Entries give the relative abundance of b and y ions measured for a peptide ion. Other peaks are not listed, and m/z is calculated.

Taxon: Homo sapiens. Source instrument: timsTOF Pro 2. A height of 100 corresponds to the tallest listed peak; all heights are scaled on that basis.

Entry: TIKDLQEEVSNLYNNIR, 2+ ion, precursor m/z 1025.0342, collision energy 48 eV
288.203:90 y2 | 516.289:65 y4 | 571.345:52 b5 | 699.404:91 b6 | 906.479:100 y7 |
993.511:41 y8 | 1056.557:72 b9 | 1092.580:57 y9 | 1221.622:55 y10 | 1350.665:38 y11 |
1370.716:95 b12 | 1478.723:54 y12 | 1533.780:29 b13

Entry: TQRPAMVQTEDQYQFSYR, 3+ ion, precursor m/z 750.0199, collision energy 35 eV
386.215:74 b3 | 425.214:44 y3 | 572.283:97 y4 | 685.345:71 b6 | 693.328:61 b12 2+ |
700.341:46 y5 | 784.413:62 b7 | 838.888:83 b14 2+ | 863.405:62 y6 | 912.472:54 b8 |
931.923:100 y15 2+ | 991.463:32 y7 | 1013.520:54 b9 | 1074.002:22 y17 2+ | 1106.490:20 y8 |
1142.562:28 b10 | 1235.533:66 y9 | 1336.580:21 y10 | 1385.648:29 b12 | 1563.707:21 y12

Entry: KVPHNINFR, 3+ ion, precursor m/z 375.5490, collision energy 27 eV
436.230:20 y3 | 449.238:54 y7 2+ | 549.314:52 y4 | 663.357:100 y5 | 800.416:37 y6

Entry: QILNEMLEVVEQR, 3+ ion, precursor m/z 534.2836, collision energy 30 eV
303.178:47 y2 | 355.234:17 b3 | 432.220:83 y3 | 531.289:62 y4 | 598.320:17 b5 |
630.357:40 y5 | 729.360:53 b6 | 759.400:67 y6 | 872.484:100 y7 | 971.487:50 b8

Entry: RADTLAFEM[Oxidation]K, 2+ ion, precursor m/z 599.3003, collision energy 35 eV
294.148:59 y2 | 343.172:31 b3 | 423.191:84 y3 | 444.220:34 b4 | 557.304:33 b5 |
570.259:52 y4 | 628.341:41 b6 | 775.410:100 b7 | 855.428:53 y7 | 904.452:88 b8 |
1051.488:67 b9

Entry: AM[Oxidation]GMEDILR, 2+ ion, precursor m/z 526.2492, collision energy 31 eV
288.203:81 y2 | 401.287:51 y3 | 516.314:71 y4 | 645.357:58 y5 | 776.397:35 y6 |
833.419:100 y7 | 980.454:29 y8

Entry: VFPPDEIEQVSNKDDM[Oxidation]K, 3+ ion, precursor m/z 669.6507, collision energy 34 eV
247.144:81 b2 | 294.148:33 y2 | 326.652:57 y5 2+ | 409.175:77 y3 | 427.190:45 y7 2+ |
524.202:51 y4 | 540.753:62 y9 2+ | 652.297:45 y5 | 766.340:40 y6 | 783.851:39 y13 2+ |
798.403:42 b7 | 832.378:61 y14 2+ | 853.372:53 y7 | 880.904:100 y15 2+ | 927.446:17 b8 |
952.440:7 y8 | 1451.668:44 y12

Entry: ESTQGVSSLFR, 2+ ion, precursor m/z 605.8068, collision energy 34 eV
446.188:84 b4 | 522.303:100 y4 | 609.336:87 y5 | 708.404:58 y6 | 765.425:55 y7 |
893.484:75 y8 | 994.532:24 y9 | 1081.564:42 y10

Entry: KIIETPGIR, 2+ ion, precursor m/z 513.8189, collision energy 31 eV
242.186:12 b2 | 355.270:28 b3 | 442.277:21 y4 | 484.313:12 b4 | 543.325:42 y5 |
585.361:15 b5 | 672.367:59 y6 | 739.435:17 b7 | 785.452:100 y7 | 898.536:64 y8

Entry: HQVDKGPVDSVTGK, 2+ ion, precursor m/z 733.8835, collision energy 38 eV
606.309:97 y6 | 802.430:41 y8 | 861.458:48 b8 | 1102.574:93 y11 | 1162.585:71 b11 |
1201.642:100 y12 | 1320.654:55 b13

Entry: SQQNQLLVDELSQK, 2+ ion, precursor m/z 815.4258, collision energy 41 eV
275.171:24 y2 | 344.156:44 b3 | 362.203:65 y3 | 458.199:42 b4 | 475.287:25 y4 |
586.258:27 b5 | 604.330:29 y5 | 699.342:61 b6 | 719.357:79 y6 | 812.426:18 b7 |
818.425:100 y7 | 911.495:21 b8 | 931.509:55 y8 | 1026.521:15 b9 | 1044.594:24 y9 |
1155.564:23 b10 | 1172.652:32 y10 | 1268.648:16 b11 | 1286.695:26 y11 | 1414.754:19 y12

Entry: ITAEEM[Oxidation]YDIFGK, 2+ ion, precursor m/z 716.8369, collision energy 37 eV
286.176:43 b3 | 351.203:69 y3 | 415.219:25 b4 | 464.287:43 y4 | 544.261:100 b5 |
579.314:53 y5 | 691.297:30 b6 | 742.377:33 y6 | 854.360:46 b7 | 889.412:31 y7 |
969.387:52 b8 | 1018.455:68 y8 | 1082.471:35 b9 | 1147.498:39 y9 | 1218.535:42 y10 |
1229.539:26 b10 | 1319.582:24 y11

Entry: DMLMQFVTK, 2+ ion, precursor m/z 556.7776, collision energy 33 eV
247.075:36 b2 | 347.229:29 y3 | 360.159:40 b3 | 494.297:8 y4 | 622.356:25 y5 |
753.396:100 y6 | 766.326:23 b6 | 866.480:77 y7

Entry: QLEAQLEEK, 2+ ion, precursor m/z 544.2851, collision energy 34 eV
405.198:78 y3 | 518.282:57 y4 | 570.288:46 b5 | 646.341:38 y5 | 717.378:100 y6 |
846.420:57 y7